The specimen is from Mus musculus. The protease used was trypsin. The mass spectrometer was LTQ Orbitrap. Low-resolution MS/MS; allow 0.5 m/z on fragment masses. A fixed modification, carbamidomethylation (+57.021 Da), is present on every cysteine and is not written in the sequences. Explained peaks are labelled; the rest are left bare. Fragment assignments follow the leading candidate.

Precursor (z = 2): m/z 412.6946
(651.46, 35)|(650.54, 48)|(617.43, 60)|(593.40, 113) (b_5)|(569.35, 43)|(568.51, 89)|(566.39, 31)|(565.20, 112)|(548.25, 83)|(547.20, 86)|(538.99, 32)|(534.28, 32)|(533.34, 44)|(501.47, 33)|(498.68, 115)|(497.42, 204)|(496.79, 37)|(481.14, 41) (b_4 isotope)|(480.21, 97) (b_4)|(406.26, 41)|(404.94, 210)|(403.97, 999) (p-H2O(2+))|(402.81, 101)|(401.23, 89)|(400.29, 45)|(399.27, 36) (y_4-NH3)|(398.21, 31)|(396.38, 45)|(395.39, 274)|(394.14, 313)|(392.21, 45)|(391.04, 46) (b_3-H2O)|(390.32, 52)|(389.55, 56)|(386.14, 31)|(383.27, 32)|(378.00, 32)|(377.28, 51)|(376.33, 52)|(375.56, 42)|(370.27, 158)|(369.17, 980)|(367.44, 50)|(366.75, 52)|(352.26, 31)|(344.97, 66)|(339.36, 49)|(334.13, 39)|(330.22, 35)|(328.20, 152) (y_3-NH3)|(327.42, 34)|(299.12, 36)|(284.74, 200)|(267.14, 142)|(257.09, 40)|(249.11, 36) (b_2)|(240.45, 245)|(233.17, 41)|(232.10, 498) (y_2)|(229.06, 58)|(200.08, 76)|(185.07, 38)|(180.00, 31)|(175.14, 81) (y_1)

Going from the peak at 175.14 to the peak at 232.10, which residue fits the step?
The spacing of 56.96 matches glycine (G), whose residue mass is 57.02.

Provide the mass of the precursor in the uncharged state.
823.375 Da, calculated as (m/z − 1.00728) × 2.

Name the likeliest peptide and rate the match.
* [-17.0265]-QHCALGR | probable